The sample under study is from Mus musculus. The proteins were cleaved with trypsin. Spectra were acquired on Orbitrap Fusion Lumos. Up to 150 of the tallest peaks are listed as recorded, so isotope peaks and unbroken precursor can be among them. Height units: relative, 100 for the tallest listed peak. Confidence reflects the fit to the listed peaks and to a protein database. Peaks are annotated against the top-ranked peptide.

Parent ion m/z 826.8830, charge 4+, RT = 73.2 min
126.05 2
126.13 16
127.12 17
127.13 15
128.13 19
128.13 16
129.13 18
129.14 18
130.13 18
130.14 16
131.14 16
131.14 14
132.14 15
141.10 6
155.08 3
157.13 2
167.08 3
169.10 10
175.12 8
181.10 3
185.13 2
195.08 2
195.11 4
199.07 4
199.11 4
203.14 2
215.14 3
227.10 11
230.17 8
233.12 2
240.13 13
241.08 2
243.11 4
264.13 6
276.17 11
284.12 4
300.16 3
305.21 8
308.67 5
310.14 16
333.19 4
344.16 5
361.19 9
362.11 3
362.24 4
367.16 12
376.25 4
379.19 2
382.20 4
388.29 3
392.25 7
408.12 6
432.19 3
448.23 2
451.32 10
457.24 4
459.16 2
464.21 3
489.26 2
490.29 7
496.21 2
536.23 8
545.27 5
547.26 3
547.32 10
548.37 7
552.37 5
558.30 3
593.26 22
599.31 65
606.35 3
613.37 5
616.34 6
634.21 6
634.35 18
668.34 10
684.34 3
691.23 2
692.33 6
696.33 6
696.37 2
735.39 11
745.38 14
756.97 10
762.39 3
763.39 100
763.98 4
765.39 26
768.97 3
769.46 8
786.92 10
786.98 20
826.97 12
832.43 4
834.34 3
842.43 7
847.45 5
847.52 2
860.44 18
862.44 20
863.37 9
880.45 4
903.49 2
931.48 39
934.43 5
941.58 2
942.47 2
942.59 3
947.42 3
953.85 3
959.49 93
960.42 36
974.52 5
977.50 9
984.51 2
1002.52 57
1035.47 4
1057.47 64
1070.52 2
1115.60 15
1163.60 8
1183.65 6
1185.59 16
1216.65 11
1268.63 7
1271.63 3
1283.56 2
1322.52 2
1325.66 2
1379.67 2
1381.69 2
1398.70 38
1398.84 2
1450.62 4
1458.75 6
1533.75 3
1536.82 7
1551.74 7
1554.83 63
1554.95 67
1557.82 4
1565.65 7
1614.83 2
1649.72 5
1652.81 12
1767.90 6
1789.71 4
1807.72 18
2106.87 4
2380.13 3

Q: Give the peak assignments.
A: tag reporter = 126.13, tag reporter = 127.12, tag reporter = 127.13, tag reporter = 128.13, tag reporter = 128.13, tag reporter = 129.13, tag reporter = 129.14, tag reporter = 130.13, tag reporter = 130.14, tag reporter = 131.14, tag reporter = 131.14, tag reporter = 132.14, PA-28 internal = 141.10, GP internal = 155.08, AI-28 internal = 157.13, PA internal = 169.10, y1 = 175.12, AI internal = 185.13, PP internal = 195.11, EP-28 internal = 199.11, IT internal = 215.14, EP internal = 227.10, PAA internal = 240.13, GGQ internal = 243.11, y2 = 276.17, GPE internal = 284.12, y5(2+) = 300.16, whole tag = 305.21, TGGQ internal = 344.16, PPS[Phospho] internal = 362.11, b1 = 362.24, PET[Phospho] internal = 408.12, y7(2+) = 432.19, PPPS[Phospho] internal = 459.16, b2 = 490.29, b3 = 547.32, y5 = 599.31, a4 = 606.35, b4-18 = 616.34, PET[Phospho]PE internal = 634.21, b4 = 634.35, y6-98 = 668.34, a5 = 735.39, b5-18 = 745.38, b5 = 763.39, y7-98 = 765.39, b6-18 = 842.43, b6 = 860.44, y8-98 = 862.44, y7 = 863.37, a7 = 903.49, b7 = 931.48, y9-98 = 959.49, y8 = 960.42, a8 = 974.52, b8-18 = 984.51, b8 = 1002.52, y9 = 1057.47, b9 = 1115.60, y11-98 = 1185.59, b10 = 1216.65, y11 = 1283.56, b13 = 1458.75, b14 = 1557.82, b15 = 1614.83, y15-98 = 1649.72

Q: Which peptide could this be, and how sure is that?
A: [TMTpro]-GQGSEPAAITGGQVGPET[Phospho]PEPPPS[Phospho]PPETR - very strong, 99%